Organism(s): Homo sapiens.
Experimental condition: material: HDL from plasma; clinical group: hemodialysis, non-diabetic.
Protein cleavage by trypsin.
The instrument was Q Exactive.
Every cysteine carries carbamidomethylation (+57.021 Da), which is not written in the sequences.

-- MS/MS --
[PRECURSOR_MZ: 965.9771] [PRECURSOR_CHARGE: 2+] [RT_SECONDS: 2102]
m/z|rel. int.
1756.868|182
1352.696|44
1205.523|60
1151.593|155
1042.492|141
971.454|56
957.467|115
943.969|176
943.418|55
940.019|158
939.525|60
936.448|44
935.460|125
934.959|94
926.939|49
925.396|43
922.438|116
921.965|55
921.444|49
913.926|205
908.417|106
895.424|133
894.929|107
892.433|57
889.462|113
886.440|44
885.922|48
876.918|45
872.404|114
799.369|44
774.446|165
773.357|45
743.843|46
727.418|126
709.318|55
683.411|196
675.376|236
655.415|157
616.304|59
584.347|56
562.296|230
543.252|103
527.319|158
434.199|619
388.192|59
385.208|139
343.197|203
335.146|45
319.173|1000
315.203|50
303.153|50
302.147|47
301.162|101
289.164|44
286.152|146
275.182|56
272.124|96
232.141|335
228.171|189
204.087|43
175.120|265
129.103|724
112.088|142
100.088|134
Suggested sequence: unknown
Precursor neutral mass: 1929.940 Da